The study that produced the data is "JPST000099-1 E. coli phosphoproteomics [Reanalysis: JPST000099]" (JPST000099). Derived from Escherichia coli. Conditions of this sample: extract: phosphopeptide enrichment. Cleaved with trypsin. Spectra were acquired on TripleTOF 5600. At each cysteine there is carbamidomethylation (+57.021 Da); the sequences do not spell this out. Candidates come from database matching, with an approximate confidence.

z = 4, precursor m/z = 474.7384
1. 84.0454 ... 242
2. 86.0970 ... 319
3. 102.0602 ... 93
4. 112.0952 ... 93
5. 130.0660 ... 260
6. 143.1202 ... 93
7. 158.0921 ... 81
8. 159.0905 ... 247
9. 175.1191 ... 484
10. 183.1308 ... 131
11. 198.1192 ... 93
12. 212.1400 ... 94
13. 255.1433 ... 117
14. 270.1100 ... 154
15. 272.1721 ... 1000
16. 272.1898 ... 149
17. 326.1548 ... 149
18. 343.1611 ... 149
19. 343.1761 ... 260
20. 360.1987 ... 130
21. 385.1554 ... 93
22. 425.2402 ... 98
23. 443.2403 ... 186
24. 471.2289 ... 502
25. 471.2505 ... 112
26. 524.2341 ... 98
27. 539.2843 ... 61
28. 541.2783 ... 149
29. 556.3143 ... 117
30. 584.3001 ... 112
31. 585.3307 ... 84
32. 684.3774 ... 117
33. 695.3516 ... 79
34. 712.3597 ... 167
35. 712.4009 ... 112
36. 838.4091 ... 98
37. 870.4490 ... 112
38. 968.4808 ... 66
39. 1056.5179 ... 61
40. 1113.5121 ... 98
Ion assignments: 175.12: y1 +R, 272.17: y2 +P, 541.28: y5 +PGD, 343.18: b3 +RAD, 471.23: b4 +Q, 712.36: b6 +IQ, 1056.52: b9 +WSA, 158.09: y1-NH3, 255.14: y2-NH3, 695.35: b6-NH3, 684.38: a6, 270.11: internal-PGD, 84.05: immonium E-H2O, 86.10: immonium L/I, 159.09: immonium W
Call: RADQIQWSAGIEPGDPR (probable)
Modified residues: none | Theoretical neutral mass: 1894.9286 Da | Precursor error: -2.1 ppm | Explained intensity: 58% | Protein: Isocitrate lyase (aceA, P0A9G6) | Protein positions: 130-146